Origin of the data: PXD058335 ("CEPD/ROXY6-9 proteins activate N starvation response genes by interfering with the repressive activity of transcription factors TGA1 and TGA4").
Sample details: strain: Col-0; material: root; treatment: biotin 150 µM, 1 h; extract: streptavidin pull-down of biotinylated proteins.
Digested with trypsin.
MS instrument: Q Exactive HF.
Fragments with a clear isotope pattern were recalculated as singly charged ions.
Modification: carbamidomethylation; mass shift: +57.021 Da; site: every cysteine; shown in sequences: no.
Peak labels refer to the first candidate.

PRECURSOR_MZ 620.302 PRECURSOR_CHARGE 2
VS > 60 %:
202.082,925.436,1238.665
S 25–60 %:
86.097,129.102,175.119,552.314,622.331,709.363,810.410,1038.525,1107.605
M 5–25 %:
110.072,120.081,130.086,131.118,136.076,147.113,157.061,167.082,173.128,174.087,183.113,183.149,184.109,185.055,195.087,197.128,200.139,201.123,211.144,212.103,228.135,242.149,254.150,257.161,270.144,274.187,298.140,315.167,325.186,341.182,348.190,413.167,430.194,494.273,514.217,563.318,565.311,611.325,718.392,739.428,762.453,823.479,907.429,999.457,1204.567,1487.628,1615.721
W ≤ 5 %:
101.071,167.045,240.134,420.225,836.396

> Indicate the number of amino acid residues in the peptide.
Residue count: 12.

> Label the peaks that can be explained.
* 202.08 = b2
* 925.44 = y9
* 810.41 = y8
* 709.36 = y7
* 86.10 = imm(L/I)
* 622.33 = y6
* 1038.53 = y10
* 175.12 = y1
* 136.08 = imm(Y)
* 185.06 = b2-17
* 494.27 = y4
* 315.17 = b3
* 907.43 = y9-18
* 565.31 = y5
* 257.16 = y2-17
* 413.17 = b4-17
* 274.19 = y2
* 298.14 = b3-17
* 430.19 = b4
* 200.14 = int. NL-28
* 514.22 = b5-17
* 228.14 = int. NL
* 174.09 = a2
* 420.23 = y3-17

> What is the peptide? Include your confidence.
SNLDTSGAGYVR 99%